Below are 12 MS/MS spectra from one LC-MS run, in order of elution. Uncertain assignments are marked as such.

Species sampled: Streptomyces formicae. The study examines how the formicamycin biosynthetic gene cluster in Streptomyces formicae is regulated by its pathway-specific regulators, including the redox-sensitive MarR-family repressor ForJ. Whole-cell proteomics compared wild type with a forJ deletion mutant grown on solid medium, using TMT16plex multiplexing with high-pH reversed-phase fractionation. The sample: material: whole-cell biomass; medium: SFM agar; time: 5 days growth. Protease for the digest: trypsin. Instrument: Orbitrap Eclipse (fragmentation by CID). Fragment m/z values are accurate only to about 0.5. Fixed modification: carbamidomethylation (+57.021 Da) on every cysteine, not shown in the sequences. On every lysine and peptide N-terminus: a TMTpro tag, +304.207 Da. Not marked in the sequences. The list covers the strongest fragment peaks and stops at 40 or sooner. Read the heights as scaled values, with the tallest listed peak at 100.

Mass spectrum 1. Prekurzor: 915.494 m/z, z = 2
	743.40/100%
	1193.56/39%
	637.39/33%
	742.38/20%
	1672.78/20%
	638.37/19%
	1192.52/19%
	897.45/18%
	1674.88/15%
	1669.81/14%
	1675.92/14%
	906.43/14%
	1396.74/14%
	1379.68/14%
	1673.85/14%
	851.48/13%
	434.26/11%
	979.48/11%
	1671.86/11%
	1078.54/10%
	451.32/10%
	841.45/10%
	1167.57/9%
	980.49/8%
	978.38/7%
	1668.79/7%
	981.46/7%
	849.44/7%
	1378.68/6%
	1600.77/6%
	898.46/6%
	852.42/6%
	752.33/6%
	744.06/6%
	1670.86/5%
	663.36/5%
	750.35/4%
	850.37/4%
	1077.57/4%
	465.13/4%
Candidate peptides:
* EGTASVEVDGEK picked at isotope +1: firm, 99%
Elemental formula: C65[13C]14H131N15[15N]4O29
Matched intensity: 23%
Order not fixed by the main ion series: G2-A4, G10-E11
Explained peaks: {"y3": 637.39, "b9": 1192.52, "y5": 851.48, "b1": 434.26, "y1": 451.32, "b7": 978.38, "b6": 849.44, "y5 13C": 852.42, "y4": 752.33, "b4": 663.36, "b5": 750.35, "b6 13C": 850.37, "b8": 1077.57}

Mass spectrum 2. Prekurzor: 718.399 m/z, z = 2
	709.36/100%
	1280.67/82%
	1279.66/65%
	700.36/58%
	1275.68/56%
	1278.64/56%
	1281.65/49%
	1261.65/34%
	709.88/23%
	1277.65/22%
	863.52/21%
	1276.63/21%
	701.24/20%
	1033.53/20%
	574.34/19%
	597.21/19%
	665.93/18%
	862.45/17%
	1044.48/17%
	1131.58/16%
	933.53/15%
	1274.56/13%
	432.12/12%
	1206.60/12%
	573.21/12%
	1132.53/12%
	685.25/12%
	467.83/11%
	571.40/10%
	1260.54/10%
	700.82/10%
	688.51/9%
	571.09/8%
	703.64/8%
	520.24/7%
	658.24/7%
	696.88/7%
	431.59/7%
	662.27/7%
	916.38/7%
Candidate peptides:
* SGAAAAEAVVER picked at isotope +1: fair, 75%
* anything else: speculative, 25%
Explained peaks: {"b7": 862.45, "b10": 1131.58, "b8": 933.53, "y5 or b4-H2O": 573.21, "b10 13C": 1132.53, "y6-NH3": 685.25, "b11": 1260.54, "b3": 520.24, "b5": 662.27, "b8-NH3": 916.38}

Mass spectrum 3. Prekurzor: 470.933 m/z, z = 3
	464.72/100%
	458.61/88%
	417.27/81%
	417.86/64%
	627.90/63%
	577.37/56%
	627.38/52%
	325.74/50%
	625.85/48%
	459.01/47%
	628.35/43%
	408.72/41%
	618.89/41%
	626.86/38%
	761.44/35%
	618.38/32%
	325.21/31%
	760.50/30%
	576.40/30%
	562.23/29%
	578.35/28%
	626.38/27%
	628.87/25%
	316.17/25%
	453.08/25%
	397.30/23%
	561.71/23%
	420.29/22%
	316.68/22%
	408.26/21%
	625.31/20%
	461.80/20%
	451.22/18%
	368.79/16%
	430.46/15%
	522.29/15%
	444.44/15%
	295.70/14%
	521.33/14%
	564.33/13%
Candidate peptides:
* ERQDAFALR picked at isotope +1: good, 95%
Elemental formula: C55[13C]7H101N17[15N]2O18
Matched intensity: 27%
Order not fixed by the main ion series: E1-R2, Q3-D4, F6-A7
Explained peaks: {"precursor-H2O 3+": 464.72, "b4 2+": 417.27, "y5": 577.37, "b8 2+": 618.38, "y5 13C": 578.35, "b5 2+": 453.08, "b7 2+": 561.71, "b4-H2O 2+": 408.26, "b2 2+": 295.70}

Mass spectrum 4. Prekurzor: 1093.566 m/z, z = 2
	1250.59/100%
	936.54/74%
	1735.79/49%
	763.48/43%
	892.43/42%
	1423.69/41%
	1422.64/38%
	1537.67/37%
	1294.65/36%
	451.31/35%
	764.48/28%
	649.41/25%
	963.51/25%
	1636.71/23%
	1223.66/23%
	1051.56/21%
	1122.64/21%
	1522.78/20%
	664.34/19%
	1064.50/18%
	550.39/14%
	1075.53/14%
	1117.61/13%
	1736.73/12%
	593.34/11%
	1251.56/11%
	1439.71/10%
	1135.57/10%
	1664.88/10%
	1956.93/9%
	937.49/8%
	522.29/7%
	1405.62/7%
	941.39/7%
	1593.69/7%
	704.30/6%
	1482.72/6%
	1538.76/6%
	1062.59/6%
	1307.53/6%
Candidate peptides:
* GCAAVEATADGDDVVK: firm, 99%
Elemental formula: C79[13C]14H154N20[15N]4O33S
Matched intensity: 93%
Peptide ends: one end was not made by the enzyme
Order not fixed by the main ion series: G1-C2
Explained peaks: {"b10": 1250.59, "y6": 936.54, "b15": 1735.79, "b5": 763.48, "b6": 892.43, "y11": 1423.69, "b12": 1422.64, "b13": 1537.67, "y10": 1294.65, "y1": 451.31, "y4": 764.48, "y3": 649.41, "b7": 963.51, "b14": 1636.71, "y9": 1223.66, "y7": 1051.56, "y8": 1122.64, "y12": 1522.78, "b4": 664.34, "b8": 1064.50, "y2": 550.39, "b9-H2O": 1117.61, "b15 13C": 1736.73, "b3": 593.34, "b10 13C": 1251.56, "b9": 1135.57, "y14": 1664.88, "y6 13C": 937.49, "b2": 522.29, "y13": 1593.69, "b13 13C": 1538.76, "b11": 1307.53}

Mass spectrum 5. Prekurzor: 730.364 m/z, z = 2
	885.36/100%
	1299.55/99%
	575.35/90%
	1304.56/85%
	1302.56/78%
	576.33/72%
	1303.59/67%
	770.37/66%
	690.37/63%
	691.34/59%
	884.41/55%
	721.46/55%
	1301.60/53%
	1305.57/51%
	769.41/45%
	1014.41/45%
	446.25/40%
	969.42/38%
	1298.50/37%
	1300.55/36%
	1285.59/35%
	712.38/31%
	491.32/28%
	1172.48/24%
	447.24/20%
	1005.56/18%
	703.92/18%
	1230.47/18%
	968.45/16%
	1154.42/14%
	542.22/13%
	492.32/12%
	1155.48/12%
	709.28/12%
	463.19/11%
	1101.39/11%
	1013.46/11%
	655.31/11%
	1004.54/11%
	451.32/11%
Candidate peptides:
* WYDDESALR picked at isotope +1: firm, 98%
Elemental formula: C59[13C]7H96N14[15N]2O21
Matched intensity: 24%
Order not fixed by the main ion series: Y2-D3, S6-R9
Explained peaks: {"y5": 575.35, "y6": 690.37, "b4": 884.41, "b3": 769.41, "y4": 446.25, "b1": 491.32, "y8": 968.45, "b1 13C": 492.32, "a1": 463.19, "b5": 1013.46}

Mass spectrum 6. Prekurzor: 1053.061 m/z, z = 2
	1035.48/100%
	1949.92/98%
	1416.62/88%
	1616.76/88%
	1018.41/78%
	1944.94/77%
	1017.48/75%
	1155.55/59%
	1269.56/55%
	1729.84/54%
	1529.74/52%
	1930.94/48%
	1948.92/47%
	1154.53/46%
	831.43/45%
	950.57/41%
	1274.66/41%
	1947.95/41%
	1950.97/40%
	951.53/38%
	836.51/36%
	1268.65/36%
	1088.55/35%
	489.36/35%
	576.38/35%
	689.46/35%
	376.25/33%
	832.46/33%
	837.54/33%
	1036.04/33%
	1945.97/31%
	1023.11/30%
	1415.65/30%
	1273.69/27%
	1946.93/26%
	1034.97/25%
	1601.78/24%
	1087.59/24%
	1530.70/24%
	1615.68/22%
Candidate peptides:
* ALSLFNHGEANAASIER picked at isotope +1: good, 95%
Elemental formula: C85[13C]7H147N25[15N]2O29
Matched intensity: 33%
Order not fixed by the main ion series: G8-E9, A10-A12, A13-R17
Explained peaks: {"y10": 1017.48, "b12": 1529.74, "y11": 1154.53, "y8": 831.43, "b6": 950.57, "b5": 836.51, "y12": 1268.65, "b2": 489.36, "b3": 576.38, "b4": 689.46, "b1": 376.25, "y13": 1415.65, "b9": 1273.69, "b7": 1087.59, "b12 13C": 1530.70, "y15": 1615.68}

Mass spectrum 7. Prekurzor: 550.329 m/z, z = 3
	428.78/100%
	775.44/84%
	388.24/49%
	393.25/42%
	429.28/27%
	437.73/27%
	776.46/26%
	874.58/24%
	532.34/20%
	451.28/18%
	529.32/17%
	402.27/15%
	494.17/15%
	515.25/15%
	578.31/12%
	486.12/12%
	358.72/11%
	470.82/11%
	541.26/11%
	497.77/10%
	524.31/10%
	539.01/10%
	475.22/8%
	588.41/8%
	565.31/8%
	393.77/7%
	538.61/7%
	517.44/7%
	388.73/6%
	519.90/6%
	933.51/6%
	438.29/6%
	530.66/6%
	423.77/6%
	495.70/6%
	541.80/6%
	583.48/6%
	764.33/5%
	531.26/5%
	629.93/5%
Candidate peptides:
* AVLQSAPLAFTAR: firm, 99%
Elemental formula: C69[13C]7H126N18[15N]2O20
Matched intensity: 60%
Order not fixed by the main ion series: A1-V2, P7-L8, F10-R13
Explained peaks: {"b6-H2O 2+": 428.78, "y7": 775.44, "y7 2+": 388.24, "b6 2+": 437.73, "y7 13C": 776.46, "b6": 874.58, "b5 2+": 402.27, "y4": 494.17, "b9 2+": 578.31, "b4 2+": 358.72, "b2": 475.22, "b3": 588.41, "y5": 565.31, "y9": 933.51, "y8 2+": 423.77, "y10 2+": 531.26}

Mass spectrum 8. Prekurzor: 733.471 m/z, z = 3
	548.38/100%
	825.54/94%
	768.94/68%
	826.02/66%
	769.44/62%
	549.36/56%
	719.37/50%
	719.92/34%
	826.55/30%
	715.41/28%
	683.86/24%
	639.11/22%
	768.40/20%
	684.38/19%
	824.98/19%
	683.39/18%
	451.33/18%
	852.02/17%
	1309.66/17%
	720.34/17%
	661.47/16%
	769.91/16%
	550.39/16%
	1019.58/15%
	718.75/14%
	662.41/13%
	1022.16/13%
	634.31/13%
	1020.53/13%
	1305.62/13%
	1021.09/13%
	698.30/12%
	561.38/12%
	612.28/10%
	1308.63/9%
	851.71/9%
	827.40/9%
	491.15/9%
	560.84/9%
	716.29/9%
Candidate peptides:
* ADKPVFVAVLPK picked at isotope +2: firm, 99%
Elemental formula: C86[13C]21H177N17[15N]6O24
Matched intensity: 31%
Order not fixed by the main ion series: A1-D2, K3-F6
Explained peaks: {"y2": 548.38, "b9 2+": 768.94, "b8 2+": 719.37, "b7 2+": 683.86, "b10 2+": 824.98, "y1": 451.33, "y3": 661.47, "b6 2+": 634.31, "b2": 491.15}

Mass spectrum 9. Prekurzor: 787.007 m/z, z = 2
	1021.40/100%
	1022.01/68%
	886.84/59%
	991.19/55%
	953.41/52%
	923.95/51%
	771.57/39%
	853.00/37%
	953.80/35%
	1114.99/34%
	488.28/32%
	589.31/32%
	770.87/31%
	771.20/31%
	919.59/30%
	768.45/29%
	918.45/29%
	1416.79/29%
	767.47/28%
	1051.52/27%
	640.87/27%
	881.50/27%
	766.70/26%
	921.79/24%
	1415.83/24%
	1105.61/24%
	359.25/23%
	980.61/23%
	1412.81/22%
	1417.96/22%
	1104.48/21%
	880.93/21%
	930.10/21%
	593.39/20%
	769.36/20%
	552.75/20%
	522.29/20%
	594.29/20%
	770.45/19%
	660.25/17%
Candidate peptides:
* YSVLLVAAK picked at isotope +1: tentative, 55%
* anything else: tentative, 45%
Explained peaks: {"y6": 918.45, "b4": 767.47, "y3": 593.39, "y8 2+": 552.75, "y2": 522.29}

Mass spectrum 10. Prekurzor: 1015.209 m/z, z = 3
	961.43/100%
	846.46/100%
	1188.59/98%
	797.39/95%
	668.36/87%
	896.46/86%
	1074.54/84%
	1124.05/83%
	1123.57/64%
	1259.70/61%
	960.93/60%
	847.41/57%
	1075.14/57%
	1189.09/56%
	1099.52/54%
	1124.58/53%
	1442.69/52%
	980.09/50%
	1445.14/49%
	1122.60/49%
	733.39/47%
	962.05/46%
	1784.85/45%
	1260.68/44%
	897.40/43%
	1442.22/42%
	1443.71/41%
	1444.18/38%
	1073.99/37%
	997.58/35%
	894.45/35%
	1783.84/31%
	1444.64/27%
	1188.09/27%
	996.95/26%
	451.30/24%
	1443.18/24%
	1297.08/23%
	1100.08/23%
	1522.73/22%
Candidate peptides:
* EVAELPAYGSAEYVHLLVEGCK picked at isotope +1: good, 90%
Elemental formula: C125[13C]14H218N28[15N]4O41S
Matched intensity: 56%
Order not fixed by the main ion series: E1-E4, P6-V14, G20-C21
Explained peaks: {"b15 2+": 961.43, "b5": 846.46, "b19 2+": 1188.59, "y4": 797.39, "y3": 668.36, "y5": 896.46, "b17 2+": 1074.54, "b18 2+": 1124.05, "y8": 1259.70, "b5 13C": 847.41, "y17 2+": 1099.52, "y7": 1122.60, "b4": 733.39, "y8 13C": 1260.68, "y5 13C": 897.40, "b14": 1783.84, "y1": 451.30, "b21 2+": 1297.08}

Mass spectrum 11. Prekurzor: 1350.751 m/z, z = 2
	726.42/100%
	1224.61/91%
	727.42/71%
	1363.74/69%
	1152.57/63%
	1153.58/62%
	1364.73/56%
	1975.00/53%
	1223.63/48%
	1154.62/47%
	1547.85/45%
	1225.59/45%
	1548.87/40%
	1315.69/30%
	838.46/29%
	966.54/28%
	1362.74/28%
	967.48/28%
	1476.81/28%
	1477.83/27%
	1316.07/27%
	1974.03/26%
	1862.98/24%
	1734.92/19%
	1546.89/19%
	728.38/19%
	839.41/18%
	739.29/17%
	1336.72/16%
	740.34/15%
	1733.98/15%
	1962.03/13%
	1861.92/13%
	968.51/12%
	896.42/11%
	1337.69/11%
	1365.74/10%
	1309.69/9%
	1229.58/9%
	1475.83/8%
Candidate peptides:
* YAAEVGAWALPLPTIDPQ(deam)VVQR picked at isotope +1: tentative, 45%
* YAAEVGAWALPLPTIDPQVVQ(deam)R picked at isotope +1: tentative, 40%
Explained peaks (first sequence): {"y6": 727.42, "y12": 1363.74, "b8": 1152.57, "y12 13C": 1364.73, "b9": 1223.63, "y14": 1547.85, "y14 13C": 1548.87, "b5": 838.46, "b7": 966.54, "y13": 1476.81, "y13 13C": 1477.83, "y15 13C": 1734.92, "b12": 1546.89, "y6 13C": 728.38, "b5 13C": 839.41, "b4": 739.29, "b10": 1336.72, "y15": 1733.98, "y17": 1861.92, "b10 13C": 1337.69}

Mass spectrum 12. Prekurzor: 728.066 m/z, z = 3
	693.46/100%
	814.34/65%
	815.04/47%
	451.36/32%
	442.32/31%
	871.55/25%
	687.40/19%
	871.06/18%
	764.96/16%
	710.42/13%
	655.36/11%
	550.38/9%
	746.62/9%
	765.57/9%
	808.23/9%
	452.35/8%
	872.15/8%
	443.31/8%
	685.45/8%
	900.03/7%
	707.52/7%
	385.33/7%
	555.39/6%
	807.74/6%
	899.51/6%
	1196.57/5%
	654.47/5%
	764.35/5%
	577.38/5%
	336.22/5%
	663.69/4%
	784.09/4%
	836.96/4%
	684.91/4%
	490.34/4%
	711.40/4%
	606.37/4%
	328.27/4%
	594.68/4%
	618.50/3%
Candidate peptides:
* FGSVLSVCGAMLPGALAAR picked at isotope +1: tentative, 50%
* anything else: tentative, 50%
Explained peaks: {"y14 2+": 687.40, "y7": 655.36, "b5": 808.23, "b11 2+": 707.52, "y9": 899.51, "y17 2+": 836.96, "b9 2+": 606.37, "y7 2+": 328.27}